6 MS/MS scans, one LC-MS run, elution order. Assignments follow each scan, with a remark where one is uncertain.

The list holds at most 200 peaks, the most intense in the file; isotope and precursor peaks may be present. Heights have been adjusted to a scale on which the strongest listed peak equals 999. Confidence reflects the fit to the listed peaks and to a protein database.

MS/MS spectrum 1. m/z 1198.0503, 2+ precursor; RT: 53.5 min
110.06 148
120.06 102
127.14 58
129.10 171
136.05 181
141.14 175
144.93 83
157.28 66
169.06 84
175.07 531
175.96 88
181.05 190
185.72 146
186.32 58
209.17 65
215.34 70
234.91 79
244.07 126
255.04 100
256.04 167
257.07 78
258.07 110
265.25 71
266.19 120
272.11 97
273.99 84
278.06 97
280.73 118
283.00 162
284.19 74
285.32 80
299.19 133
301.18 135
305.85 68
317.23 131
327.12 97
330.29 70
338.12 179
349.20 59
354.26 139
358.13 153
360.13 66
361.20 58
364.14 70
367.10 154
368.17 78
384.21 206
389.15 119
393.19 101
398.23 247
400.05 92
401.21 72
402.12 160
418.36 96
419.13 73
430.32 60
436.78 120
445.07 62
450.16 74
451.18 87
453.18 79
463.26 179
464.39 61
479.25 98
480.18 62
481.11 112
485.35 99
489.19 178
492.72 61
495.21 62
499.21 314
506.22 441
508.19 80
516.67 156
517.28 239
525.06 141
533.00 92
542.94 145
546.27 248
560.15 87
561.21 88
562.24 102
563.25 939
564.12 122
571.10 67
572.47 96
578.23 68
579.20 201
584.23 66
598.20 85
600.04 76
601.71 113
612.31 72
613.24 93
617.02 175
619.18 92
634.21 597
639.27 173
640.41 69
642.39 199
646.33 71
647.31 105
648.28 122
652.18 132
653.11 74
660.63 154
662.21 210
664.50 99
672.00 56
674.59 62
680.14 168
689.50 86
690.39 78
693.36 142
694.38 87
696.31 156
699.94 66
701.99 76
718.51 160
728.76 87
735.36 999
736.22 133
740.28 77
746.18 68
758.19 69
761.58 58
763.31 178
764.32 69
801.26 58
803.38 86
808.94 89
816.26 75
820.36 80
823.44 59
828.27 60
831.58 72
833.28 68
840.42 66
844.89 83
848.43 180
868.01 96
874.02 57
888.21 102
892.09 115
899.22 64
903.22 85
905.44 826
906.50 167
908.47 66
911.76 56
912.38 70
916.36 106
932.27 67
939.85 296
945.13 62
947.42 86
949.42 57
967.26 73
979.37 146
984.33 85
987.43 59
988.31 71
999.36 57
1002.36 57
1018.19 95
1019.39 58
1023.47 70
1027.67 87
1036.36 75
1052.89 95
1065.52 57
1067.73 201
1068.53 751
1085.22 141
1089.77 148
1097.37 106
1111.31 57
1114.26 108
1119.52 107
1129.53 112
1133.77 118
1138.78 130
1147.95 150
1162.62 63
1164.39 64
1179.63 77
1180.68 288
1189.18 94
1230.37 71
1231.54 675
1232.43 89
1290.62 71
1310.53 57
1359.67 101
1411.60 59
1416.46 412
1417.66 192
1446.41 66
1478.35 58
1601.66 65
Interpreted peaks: 136.05: immonium Y, 175.07: y1, 255.04: b3-H2O, 256.04: b3-NH3, 327.12: b4-NH3, 338.12: y2, 384.21: b5-NH3, 489.19: y4-NH3, 499.21: b6-NH3, 506.22: y4, 546.27: y5-NH3, 563.25: y5, 564.12: y5 iso1, 634.21: y6, 662.21: b7-NH3, 735.36: y7, 736.22: y7 iso1, 848.43: y8, 905.44: y9, 906.50: y9 iso1, 979.37: b9, 1036.36: b10, 1068.53: y10, 1164.39: b11, 1189.18: precursor-H2O^2, 1231.54: y11, 1232.43: y11 iso1, 1310.53: b12-NH3, 1359.67: y12, 1416.46: y13
Leading candidate: TNGAGDYNK[Carboxymethyl]GQYYGITAGPAYR (moderate)

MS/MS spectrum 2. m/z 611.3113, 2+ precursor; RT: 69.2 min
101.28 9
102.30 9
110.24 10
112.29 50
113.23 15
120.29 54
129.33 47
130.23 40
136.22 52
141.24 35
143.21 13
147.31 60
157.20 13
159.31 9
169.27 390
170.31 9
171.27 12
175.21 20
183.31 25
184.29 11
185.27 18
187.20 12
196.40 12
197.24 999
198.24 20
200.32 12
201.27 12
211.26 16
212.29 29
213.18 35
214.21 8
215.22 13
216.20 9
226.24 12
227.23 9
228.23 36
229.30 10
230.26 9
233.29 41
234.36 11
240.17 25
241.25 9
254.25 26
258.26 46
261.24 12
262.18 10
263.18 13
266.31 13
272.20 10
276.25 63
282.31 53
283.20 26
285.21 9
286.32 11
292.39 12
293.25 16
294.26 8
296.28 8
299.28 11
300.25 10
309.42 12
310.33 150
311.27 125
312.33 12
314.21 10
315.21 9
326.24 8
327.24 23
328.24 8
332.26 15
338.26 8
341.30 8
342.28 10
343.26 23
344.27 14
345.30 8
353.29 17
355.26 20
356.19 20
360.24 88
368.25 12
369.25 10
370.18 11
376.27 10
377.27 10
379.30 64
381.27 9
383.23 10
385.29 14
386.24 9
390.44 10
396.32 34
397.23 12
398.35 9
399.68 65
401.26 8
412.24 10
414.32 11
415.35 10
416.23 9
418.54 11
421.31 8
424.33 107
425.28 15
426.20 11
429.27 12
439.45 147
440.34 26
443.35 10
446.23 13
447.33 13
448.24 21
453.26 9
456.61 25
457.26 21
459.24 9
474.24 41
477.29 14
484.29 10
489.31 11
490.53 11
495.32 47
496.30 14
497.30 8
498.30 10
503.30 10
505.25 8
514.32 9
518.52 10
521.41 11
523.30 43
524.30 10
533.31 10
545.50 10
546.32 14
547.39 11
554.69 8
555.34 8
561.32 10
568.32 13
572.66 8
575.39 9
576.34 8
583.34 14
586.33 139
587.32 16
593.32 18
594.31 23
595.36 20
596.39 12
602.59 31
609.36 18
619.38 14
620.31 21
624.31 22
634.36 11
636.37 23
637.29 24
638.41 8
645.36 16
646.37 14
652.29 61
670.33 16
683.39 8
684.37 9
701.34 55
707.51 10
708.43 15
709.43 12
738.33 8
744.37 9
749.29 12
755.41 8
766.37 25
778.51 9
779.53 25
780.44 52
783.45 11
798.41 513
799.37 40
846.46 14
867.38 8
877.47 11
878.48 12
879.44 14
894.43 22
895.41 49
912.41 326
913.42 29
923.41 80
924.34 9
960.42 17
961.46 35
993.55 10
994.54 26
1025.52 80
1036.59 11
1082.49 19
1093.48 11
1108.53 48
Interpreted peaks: 112.29: a1, 120.29: immonium F, 136.22: immonium Y, 147.31: y1, 169.27: a2, 197.24: b2, 258.26: y2-H2O, 276.25: y2, 282.31: a3, 310.33: b3, 396.32: a4, 424.33: b4, 425.28: b4 iso1, 439.45: y3, 440.34: y3 iso1, 586.33: y4, 587.32: y4 iso1, 636.37: b6, 701.34: y5, 766.37: b7-NH3, 780.44: y6-H2O, 798.41: y6, 799.37: y6 iso1, 894.43: y7-H2O, 895.41: y7-NH3, 912.41: y7, 913.42: y7 iso1, 1025.52: y8
Leading candidate: [Delta:H(2)C(2)]-LGINPDFYEK (strong)

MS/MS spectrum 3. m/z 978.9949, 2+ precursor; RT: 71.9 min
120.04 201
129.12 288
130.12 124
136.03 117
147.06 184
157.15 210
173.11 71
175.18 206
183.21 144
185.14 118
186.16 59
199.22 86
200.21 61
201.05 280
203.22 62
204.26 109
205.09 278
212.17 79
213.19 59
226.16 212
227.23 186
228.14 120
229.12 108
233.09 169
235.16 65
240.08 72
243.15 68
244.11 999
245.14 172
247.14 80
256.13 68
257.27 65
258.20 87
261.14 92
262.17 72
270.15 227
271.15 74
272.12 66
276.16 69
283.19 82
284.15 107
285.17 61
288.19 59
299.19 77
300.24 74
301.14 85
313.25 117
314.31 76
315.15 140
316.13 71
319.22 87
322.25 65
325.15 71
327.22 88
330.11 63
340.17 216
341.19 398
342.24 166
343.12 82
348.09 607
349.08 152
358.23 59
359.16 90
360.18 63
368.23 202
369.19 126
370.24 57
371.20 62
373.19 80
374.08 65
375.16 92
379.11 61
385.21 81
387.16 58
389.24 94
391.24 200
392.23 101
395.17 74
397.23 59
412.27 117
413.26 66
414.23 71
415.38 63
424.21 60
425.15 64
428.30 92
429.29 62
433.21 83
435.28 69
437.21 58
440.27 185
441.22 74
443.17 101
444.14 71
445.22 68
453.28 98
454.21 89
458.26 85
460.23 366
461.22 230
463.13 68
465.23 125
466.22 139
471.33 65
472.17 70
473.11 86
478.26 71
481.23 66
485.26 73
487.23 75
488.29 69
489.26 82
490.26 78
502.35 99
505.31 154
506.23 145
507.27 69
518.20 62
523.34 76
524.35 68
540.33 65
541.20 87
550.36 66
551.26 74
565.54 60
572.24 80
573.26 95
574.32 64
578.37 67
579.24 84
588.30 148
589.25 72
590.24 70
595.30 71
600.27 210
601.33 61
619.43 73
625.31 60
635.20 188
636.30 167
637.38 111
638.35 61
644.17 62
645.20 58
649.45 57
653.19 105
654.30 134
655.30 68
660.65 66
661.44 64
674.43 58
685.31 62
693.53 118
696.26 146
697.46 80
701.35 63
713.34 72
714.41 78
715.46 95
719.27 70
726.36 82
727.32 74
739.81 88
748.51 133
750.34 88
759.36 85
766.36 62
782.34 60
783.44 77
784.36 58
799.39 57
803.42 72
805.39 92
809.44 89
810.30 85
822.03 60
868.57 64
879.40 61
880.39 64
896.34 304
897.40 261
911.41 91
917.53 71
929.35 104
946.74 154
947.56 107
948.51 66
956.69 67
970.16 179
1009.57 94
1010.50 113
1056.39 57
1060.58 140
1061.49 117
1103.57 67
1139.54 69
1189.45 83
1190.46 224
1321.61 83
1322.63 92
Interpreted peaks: 129.12: y1-H2O, 147.06: y1, 173.11: a2, 201.05: b2, 276.16: y2, 315.15: b3, 371.20: y3-H2O, 389.24: y3, 395.17: b4-NH3, 412.27: b4, 485.26: y4-NH3, 502.35: y4, 541.20: b5, 573.26: y5, 654.30: b6, 655.30: b6 iso1, 715.46: y7, 750.34: b7-NH3, 911.41: b9, 917.53: y9, 970.16: precursor-H2O^2, 1103.57: y11, 1190.46: y12
Leading candidate: AENPELISGEN[Deamidated]SAAALLEK (moderate); AENPELISGENSAAALLEK isolated at M+1 (very weak)
Either deamidation, or the instrument picked a heavier isotope.

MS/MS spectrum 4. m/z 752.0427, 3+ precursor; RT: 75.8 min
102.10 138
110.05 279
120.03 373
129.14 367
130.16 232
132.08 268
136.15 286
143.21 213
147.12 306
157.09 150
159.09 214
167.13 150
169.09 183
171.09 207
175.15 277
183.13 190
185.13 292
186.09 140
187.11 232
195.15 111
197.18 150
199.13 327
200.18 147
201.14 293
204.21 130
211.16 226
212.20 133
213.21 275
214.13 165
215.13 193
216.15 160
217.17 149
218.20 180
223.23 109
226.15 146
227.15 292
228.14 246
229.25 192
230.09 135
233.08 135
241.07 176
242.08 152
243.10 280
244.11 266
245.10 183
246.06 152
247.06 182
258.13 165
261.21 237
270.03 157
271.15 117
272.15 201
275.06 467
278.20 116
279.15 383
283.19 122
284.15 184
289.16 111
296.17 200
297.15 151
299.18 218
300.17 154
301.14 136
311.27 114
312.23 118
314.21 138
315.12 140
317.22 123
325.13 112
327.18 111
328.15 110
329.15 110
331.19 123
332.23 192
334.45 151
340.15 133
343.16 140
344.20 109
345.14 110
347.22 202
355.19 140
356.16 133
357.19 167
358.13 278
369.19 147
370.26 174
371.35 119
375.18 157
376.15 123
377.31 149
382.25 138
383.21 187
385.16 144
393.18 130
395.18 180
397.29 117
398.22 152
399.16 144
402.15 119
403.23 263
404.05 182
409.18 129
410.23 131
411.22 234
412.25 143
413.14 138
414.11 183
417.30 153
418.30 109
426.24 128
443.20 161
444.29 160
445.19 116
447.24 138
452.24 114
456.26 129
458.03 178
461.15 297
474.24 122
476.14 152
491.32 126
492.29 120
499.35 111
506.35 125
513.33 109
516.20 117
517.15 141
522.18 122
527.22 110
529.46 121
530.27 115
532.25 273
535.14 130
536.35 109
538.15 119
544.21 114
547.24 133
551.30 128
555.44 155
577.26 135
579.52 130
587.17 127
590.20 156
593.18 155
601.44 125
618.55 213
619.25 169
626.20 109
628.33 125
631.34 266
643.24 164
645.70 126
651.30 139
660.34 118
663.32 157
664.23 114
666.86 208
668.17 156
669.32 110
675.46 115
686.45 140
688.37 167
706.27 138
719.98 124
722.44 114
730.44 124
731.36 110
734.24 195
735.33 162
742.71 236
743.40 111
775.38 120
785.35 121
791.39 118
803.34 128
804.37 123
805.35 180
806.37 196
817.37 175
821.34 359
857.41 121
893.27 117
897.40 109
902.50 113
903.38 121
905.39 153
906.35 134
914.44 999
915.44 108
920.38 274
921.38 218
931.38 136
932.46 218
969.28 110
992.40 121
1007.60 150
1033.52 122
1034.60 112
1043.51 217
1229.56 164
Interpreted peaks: 129.14: y1-H2O, 136.15: immonium Y, 147.12: y1, 275.06: y5^2, 357.19: b3, 414.11: b4, 577.26: b5, 619.25: y6, 706.27: b6, 734.24: y7, 821.34: y8 or b7, 920.38: y9
Leading candidate: KLDGYEDLN[Deamidated]ALTVSDANVTSK (weak); AVQLPSMSGGTINSNYTKEGAK isolated at M+1 (very weak); KLDGYEDLNALTVSDAN[Deamidated]VTSK (very weak)

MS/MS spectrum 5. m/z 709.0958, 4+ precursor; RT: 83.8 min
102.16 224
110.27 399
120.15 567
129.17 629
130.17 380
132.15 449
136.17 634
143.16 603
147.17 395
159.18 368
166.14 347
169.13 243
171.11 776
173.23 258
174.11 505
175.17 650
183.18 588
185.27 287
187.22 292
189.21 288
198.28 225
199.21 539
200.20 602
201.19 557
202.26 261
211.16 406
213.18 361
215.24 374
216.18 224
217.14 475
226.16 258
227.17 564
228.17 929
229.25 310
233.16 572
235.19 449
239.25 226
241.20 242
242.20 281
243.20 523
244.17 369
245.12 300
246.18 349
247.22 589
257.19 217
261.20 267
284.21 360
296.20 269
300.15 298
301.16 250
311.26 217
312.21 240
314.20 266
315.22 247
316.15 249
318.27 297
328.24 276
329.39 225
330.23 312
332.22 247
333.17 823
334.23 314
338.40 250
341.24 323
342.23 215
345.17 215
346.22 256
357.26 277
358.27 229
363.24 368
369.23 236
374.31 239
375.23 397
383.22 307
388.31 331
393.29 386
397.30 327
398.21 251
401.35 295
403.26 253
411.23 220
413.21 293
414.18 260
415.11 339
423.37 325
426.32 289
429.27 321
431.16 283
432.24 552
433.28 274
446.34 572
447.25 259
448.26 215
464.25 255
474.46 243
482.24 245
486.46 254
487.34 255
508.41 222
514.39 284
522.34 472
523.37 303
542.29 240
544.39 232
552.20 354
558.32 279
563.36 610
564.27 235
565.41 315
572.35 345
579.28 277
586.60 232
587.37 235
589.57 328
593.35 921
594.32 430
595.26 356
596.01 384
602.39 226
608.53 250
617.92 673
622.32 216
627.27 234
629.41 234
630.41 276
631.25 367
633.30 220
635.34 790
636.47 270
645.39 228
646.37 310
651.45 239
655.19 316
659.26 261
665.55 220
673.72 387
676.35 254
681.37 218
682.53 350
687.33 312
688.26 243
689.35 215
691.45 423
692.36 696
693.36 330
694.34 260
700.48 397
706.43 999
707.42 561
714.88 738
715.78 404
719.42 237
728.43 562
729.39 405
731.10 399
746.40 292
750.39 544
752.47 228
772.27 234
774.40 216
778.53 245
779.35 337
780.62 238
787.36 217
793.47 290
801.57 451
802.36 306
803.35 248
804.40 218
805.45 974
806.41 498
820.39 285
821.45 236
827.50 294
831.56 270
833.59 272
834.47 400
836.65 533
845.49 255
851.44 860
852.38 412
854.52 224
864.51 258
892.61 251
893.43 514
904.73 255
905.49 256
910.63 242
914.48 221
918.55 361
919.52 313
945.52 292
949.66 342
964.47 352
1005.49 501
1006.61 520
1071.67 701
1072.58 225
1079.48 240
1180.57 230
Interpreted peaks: 120.15: immonium F, 175.17: y1, 316.15: b2-NH3, 333.17: b2, 375.23: y3-H2O, 393.29: y3, 432.24: b3, 522.34: y4, 579.28: b4, 635.34: y5, 636.47: y5 iso1, 692.36: b5, 693.36: b5 iso1, 750.39: y6, 827.50: b13^2, 851.44: y7, 852.38: y7 iso1, 854.52: y14^2, 964.47: y8, 1071.67: y18^2, 1079.48: y9, 1180.57: y10
Leading candidate: NW[Dioxidation]VM[Oxidation]IPHVTHFDKTDITDLEAFR (strong)

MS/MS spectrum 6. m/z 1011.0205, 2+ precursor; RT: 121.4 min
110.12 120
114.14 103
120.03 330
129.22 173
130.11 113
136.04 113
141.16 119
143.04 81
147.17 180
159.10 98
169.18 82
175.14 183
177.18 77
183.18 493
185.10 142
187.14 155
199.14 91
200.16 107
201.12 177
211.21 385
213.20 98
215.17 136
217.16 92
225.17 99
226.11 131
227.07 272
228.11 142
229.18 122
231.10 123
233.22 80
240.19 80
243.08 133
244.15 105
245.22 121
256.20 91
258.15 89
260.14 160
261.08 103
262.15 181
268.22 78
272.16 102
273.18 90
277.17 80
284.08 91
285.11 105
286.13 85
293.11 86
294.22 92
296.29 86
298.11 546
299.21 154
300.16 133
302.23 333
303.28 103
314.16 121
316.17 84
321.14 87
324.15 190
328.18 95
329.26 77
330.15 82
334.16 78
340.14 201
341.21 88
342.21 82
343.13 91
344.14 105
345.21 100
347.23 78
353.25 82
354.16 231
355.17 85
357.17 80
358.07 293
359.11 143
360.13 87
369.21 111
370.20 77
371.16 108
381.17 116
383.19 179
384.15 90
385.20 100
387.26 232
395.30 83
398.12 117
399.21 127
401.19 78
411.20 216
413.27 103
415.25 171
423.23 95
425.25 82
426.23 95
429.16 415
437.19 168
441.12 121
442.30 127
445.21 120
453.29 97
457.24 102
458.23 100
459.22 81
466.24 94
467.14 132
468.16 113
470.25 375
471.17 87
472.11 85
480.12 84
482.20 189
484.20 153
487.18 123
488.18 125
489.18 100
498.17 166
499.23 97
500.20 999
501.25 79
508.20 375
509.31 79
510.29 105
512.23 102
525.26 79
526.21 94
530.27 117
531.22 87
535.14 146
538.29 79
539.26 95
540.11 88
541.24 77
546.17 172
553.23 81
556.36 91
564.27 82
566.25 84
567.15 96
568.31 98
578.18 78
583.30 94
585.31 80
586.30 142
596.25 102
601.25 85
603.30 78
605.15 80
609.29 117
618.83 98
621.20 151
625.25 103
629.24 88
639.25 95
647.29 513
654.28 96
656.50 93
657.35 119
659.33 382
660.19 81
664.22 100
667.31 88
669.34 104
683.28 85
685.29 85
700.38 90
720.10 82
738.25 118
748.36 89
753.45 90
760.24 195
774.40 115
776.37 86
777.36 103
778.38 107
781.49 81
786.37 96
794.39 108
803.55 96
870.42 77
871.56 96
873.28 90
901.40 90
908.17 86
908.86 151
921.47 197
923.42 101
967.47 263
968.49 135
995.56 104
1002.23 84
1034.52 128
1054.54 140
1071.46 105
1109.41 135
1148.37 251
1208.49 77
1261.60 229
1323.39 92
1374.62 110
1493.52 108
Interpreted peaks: 114.14: a1, 120.03: immonium F, 175.14: y1, 215.17: a2, 225.17: b2-H2O, 243.08: b2, 285.11: y2-H2O, 330.15: a3, 340.14: b3-H2O, 358.07: b3, 401.19: a4, 411.20: b4-H2O, 429.16: b4, 482.20: b5-H2O, 489.18: y4, 500.20: b5, 501.25: b5 iso1, 546.17: y5, 629.24: b6-H2O, 647.29: b6, 659.33: y6, 660.19: y6 iso1, 774.40: y7, 921.47: y8, 1034.52: y9, 1261.60: y11, 1374.62: y12
Leading candidate: [Acetyl]-VTDAAFIINLFDLGGEQR (strong)

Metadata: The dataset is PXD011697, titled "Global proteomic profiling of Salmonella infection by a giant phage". The sample analysed here came from Salmonella phage SPN3US. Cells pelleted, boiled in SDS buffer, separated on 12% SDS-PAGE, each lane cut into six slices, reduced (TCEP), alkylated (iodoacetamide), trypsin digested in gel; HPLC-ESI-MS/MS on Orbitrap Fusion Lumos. The proteins were cleaved with trypsin. Measured on Orbitrap Fusion Lumos. Fragment tolerance: 0.5 m/z.